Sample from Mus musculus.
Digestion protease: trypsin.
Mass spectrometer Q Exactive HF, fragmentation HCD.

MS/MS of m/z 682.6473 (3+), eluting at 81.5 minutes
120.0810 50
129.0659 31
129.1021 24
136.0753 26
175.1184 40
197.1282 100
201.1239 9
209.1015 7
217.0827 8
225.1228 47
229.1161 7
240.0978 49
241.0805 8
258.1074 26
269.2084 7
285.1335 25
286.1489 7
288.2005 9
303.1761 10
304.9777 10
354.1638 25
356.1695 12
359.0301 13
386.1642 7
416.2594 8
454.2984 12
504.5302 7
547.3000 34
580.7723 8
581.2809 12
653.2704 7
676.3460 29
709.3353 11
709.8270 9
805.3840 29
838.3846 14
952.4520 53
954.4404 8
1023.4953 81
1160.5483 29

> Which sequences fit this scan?
[Gln->pyro-Glu]-QLEQEQFHAFEEMIQR
Confidence in the match: 99%

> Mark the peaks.
imm(F) (120.0810); y1 (175.1184); a2 (197.1282); internal-HA (209.1015); b2 (225.1228); internal-EQ-H2O (240.0978); internal-EQ (258.1074); internal-FH (285.1335); y2-NH3 (286.1489); y2 (303.1761); b3 (354.1638); internal-FHA (356.1695); internal-QEQ (386.1642); y3 (416.2594); y4 (547.3000); y9²⁺ (580.7723); y5 (676.3460); y11-H2O²⁺ (709.3353); y11-NH3²⁺ (709.8270); y6 (805.3840); y13-NH3²⁺ (838.3846); y7 (952.4520); y8 (1023.4953); y9 (1160.5483)

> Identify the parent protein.
STAM-binding protein (Stambp, Q9CQ26), residues 156 to 171.

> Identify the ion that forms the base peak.
The peak at m/z 197.1282 is a2: the first 2 residues (QL), charge 1+, minus CO.